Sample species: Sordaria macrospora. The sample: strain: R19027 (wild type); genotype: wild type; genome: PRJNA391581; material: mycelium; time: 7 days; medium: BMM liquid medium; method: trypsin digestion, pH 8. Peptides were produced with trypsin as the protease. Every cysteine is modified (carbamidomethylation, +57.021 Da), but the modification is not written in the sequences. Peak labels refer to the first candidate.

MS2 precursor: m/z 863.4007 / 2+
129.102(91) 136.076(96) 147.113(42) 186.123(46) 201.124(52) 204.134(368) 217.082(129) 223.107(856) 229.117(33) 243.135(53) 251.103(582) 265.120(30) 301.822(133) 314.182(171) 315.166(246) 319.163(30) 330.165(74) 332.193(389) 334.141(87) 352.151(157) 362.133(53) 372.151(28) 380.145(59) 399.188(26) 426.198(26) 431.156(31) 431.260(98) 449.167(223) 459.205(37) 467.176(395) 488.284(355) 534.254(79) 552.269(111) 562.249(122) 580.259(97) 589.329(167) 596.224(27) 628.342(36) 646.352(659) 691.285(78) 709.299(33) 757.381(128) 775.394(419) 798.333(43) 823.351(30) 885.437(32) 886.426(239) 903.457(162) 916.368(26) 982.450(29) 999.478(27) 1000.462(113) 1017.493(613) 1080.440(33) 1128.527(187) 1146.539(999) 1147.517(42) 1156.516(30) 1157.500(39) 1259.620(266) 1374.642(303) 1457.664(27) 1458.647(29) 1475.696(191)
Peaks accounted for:
mz,ion
147.113,y1
204.134,y2
332.193,y3
431.260,y4
488.284,y5
589.329,y6
646.352,y7
775.394,y8
903.457,y9
1017.493,y10
1146.539,y11
1259.620,y12
1374.642,y13
1475.696,y14
251.103,b2
352.151,b3
467.176,b4
580.259,b5
709.299,b6
823.351,b7
1080.440,b9
129.102,y1-H2O
186.123,y2-H2O
314.182,y3-H2O
315.166,y3-NH3
628.342,y7-H2O
757.381,y8-H2O
885.437,y9-H2O
886.426,y9-NH3
999.478,y10-H2O
1000.462,y10-NH3
1128.527,y11-H2O
334.141,b3-H2O
449.167,b4-H2O
562.249,b5-H2O
691.285,b6-H2O
223.107,a2
552.269,a5
201.124,internal DI-CO
217.082,internal TD
229.117,internal DI
243.135,internal IE
265.120,internal YT
330.165,internal TDI
362.133,internal YTD-H2O
372.151,internal ENQ
380.145,internal YTD
459.205,internal TDIE
136.076,imm Y
Leading candidate: SYTDIENQEGTGVQGK (prob. 99%)
PTMs: none
Calculated monoisotopic mass: 1724.7853 Da
Error: +0.9 ppm
Share of listed intensity explained: 94%
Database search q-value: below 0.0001
Organism: Sordaria macrospora
Precursor neutral mass: 1724.787 Da
Stretches of unproven order: S1-Y2